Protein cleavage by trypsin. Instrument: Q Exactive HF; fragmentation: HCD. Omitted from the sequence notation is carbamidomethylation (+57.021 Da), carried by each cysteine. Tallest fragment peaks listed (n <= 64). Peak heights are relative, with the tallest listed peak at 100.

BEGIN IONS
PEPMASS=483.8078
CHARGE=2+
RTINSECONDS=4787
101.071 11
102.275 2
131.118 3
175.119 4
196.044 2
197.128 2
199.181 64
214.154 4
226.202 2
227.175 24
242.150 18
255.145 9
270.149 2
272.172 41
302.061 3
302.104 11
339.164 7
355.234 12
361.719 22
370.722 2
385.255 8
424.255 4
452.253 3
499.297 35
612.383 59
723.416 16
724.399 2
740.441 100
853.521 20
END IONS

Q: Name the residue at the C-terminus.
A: Arginine, i.e. R.

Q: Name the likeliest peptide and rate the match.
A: ILQLNIPR - 0.99

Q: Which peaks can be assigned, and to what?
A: 101.071 immonium Q, 175.119 y1+, 199.181 a2+, 214.154 int LQ-CO, 227.175 b2+, 242.150 int LQ, 255.145 y2-NH3+, 272.172 y2+, 355.234 b3+, 370.722 y6++, 385.255 y3+, 499.297 y4+, 612.383 y5+, 723.416 y6-NH3+, 740.441 y6+, 853.521 y7+

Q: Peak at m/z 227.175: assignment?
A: m/z 227.175 is labelled b2+, which refers to the first 2 residues (IL), charge 1+.

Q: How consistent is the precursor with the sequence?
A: The m/z calculates to 483.8084, so the error is -1.2 ppm.